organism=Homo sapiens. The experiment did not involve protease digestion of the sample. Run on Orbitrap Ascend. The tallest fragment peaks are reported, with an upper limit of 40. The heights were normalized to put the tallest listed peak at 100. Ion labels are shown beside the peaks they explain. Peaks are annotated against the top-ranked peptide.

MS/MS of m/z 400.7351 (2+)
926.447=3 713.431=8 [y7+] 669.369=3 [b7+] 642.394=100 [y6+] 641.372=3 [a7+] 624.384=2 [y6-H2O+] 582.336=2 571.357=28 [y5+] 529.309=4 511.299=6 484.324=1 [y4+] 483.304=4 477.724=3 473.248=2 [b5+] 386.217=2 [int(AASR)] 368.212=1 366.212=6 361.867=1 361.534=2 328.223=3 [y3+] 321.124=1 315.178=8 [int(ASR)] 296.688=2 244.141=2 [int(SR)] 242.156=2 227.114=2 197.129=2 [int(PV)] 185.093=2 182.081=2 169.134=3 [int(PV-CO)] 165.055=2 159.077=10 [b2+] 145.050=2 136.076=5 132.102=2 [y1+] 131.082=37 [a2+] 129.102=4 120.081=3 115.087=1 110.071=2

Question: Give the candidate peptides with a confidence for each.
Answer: SAASRPVL
How sure: high, 99%

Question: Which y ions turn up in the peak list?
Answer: y1, y3, y4, y5, y6 and y7.